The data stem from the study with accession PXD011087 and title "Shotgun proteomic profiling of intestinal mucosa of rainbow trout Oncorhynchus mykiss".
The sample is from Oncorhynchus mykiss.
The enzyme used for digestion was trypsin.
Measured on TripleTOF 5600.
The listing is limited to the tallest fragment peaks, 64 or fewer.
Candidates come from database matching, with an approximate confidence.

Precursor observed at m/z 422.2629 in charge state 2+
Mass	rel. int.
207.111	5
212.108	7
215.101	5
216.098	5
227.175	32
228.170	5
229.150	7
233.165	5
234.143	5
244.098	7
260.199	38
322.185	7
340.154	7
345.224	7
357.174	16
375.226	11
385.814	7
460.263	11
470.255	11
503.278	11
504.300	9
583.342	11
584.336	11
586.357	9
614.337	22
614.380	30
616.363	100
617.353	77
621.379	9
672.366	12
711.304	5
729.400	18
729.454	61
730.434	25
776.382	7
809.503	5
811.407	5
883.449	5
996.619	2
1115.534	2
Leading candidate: LILEDLK
Conf.: less likely
Also possible: IIIEDLK - less likely; LLIEDIK - less likely
Fragment annotation for the first candidate:
617.353,y5
260.199,y2
227.175,b2
730.434,y6
584.336,b5
375.226,y3